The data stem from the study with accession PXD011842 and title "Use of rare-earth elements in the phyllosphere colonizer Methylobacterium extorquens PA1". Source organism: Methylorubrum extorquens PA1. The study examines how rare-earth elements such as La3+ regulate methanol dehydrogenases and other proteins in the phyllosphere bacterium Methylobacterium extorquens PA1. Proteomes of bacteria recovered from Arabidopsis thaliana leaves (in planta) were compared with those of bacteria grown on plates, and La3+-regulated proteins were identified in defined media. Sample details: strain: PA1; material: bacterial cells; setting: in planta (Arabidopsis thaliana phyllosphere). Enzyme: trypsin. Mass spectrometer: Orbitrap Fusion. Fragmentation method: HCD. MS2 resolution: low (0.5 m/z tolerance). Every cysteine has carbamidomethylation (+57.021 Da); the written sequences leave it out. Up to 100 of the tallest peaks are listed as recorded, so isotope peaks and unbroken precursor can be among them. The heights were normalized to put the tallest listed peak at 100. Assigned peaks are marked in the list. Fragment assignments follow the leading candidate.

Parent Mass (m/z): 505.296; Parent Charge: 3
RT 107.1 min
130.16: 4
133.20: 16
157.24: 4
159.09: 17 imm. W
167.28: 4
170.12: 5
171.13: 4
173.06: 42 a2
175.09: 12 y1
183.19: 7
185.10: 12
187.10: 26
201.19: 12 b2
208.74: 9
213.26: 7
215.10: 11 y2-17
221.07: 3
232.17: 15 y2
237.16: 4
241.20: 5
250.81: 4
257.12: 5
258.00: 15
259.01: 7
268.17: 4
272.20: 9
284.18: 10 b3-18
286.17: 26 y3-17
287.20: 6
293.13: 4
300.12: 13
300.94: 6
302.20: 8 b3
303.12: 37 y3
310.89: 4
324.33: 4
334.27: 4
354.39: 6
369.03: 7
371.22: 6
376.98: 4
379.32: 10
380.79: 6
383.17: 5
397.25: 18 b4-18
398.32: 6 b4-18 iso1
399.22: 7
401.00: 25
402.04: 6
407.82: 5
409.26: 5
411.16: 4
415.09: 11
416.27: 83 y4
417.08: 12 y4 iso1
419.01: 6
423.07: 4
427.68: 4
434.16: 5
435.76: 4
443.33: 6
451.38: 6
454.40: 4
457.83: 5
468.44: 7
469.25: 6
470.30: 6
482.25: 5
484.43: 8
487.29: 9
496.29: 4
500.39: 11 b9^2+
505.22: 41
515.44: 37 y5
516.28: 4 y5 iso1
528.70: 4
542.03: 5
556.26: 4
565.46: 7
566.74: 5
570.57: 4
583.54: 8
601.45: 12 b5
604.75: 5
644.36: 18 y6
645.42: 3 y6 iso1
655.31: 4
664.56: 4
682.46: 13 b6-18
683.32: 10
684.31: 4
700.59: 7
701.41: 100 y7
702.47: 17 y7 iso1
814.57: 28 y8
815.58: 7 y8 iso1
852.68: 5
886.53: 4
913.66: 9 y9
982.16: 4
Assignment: SLTLWVIGEVLAGR (prob. 99%)
Modified residues: none | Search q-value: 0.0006 | Precursor neutral mass: 1512.866 Da | Residues the ladder does not order: S1-L2, L4-W5